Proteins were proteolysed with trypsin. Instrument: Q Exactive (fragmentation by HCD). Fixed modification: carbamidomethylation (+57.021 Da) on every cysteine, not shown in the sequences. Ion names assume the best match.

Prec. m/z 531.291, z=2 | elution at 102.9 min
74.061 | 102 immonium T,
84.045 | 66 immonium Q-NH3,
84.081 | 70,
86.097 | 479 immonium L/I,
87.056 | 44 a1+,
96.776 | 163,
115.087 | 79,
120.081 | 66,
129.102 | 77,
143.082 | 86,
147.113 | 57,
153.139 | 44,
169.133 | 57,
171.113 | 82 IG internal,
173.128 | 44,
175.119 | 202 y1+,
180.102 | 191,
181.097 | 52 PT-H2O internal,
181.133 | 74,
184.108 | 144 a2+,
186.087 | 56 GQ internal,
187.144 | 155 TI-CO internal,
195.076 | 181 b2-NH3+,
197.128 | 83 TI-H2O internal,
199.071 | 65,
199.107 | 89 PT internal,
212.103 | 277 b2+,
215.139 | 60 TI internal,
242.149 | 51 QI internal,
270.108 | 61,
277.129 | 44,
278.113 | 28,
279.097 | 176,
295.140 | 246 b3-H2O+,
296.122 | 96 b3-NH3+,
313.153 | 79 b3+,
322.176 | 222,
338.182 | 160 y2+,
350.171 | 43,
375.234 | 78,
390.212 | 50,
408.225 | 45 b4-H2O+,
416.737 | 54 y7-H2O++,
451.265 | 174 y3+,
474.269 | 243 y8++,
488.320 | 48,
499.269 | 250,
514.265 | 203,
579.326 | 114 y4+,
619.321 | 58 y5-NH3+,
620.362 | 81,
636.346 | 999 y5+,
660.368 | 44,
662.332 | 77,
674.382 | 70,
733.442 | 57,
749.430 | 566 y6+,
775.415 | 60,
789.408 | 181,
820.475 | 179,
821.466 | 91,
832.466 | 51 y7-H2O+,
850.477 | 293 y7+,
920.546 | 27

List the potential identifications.
NPTIGQIYR
Confidence: 99%

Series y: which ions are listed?
y1, y2, y3, y4, y5, y6, y7 and y8.